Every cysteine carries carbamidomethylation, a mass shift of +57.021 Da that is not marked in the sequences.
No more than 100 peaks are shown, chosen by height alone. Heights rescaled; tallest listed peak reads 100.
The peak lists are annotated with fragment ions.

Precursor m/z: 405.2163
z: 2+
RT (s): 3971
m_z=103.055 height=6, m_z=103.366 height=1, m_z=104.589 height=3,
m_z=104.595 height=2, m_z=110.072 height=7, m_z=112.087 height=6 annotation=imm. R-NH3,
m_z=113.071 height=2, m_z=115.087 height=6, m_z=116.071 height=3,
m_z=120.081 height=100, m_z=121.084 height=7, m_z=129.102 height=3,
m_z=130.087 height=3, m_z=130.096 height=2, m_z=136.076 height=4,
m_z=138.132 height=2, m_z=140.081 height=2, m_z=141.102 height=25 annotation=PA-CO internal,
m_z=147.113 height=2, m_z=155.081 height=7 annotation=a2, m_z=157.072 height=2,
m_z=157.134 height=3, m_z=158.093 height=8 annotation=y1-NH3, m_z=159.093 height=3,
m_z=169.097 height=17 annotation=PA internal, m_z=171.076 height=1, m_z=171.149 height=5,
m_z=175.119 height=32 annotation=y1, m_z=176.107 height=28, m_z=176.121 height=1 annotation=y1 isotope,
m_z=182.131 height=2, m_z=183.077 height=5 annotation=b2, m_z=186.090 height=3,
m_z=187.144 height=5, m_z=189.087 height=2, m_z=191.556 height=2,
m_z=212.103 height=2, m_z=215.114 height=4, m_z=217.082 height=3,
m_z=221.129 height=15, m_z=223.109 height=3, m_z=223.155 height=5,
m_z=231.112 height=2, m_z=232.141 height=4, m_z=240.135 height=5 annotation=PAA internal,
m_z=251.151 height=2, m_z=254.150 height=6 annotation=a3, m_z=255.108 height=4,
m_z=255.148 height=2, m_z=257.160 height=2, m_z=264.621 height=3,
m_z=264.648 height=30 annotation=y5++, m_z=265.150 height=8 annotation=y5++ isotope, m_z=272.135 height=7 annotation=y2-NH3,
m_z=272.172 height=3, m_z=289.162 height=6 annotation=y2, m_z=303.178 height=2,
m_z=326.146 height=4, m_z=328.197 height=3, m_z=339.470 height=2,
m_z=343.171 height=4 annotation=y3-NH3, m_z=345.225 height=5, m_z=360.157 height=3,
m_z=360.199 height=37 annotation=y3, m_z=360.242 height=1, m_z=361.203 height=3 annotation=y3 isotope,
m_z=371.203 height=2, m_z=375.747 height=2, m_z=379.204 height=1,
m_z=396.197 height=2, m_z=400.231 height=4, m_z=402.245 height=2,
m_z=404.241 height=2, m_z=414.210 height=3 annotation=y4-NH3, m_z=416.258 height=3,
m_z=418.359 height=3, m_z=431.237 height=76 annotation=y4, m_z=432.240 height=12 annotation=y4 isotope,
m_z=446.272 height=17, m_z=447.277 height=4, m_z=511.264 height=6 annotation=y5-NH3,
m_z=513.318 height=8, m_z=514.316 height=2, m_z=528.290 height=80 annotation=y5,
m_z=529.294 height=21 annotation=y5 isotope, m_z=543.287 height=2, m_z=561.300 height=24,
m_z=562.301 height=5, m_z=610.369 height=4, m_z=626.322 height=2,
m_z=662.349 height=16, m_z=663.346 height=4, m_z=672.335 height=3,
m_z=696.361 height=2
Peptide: [-17.0265]-QAVPAANR
Confidence: 0.99
Modifications: cyclisation to pyroglutamate on the N-terminus
Formula: C34H56N12O11
Precursor mass error: -1.4 ppm
Protein: Leucine-specific-binding protein LivK (L490_2724, A0ABR4RJF3)
Location: 83-90
Taxon: Bordetella bronchiseptica
Residues whose order the peaks leave open: Q1-A2

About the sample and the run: The sample derives from Bordetella bronchiseptica. Sample conditions: material: cells; medium: Stainer-Scholte medium. Proteolysis was carried out with trypsin. MS instrument: Q Exactive.